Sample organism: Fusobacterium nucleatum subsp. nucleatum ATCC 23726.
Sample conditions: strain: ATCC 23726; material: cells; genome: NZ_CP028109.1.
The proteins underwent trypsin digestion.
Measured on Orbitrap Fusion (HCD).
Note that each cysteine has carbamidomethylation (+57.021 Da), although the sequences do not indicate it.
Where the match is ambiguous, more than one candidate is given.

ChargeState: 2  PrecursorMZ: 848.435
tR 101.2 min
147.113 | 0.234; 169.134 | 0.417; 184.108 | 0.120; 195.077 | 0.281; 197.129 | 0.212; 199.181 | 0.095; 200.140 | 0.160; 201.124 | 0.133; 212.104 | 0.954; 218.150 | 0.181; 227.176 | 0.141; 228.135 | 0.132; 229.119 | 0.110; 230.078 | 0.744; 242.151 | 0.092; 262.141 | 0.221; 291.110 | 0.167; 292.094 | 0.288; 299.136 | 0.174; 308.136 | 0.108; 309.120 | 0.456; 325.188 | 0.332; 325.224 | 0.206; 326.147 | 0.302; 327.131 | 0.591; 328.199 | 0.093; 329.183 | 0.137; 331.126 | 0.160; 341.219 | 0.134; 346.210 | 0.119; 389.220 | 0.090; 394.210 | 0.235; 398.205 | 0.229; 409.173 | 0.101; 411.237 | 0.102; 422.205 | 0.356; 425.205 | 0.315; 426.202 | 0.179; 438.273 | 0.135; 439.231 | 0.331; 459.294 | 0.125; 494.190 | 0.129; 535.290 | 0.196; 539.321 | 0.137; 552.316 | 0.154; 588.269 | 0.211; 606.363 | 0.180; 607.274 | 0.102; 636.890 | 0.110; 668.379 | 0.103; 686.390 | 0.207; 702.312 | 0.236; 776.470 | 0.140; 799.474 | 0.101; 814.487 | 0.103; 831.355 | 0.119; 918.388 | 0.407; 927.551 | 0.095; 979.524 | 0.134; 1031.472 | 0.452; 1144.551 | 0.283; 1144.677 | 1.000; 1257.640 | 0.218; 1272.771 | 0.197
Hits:
#1 NPNLLILSENYYDK, probability 99%
Chemical formula: C77H118N18O25; Intensity explained: 52%; Bond coverage: 12 of 13; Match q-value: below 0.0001; Organism: Fusobacterium nucleatum; Precursor neutral mass: 1694.855 Da
Peak identities: b2 212.104 | b3-NH3 309.120 | y8 1031.472 | y7 918.388 | b4-NH3 422.205 | internal-PNL 325.188 | b4 439.231 | y3 425.205 | b3 326.147 | y9 1144.551 | b2-NH3 195.077 | y5 702.312 | y1 147.113 | y2 262.141 | y10 1257.640 | y4 588.269 | b5-NH3 535.290 | internal-NL-CO 200.140 | internal-SEN 331.126 | b5 552.316 | internal-LL 227.176 | internal-PNLL 438.273 | internal-NLL 341.219 | internal-LS 201.124 | internal-NL 228.135 | internal-SENY 494.190 | a2 184.108 | y6 831.355 | b3-H2O 308.136 | a4 411.237 | internal-LL-CO 199.181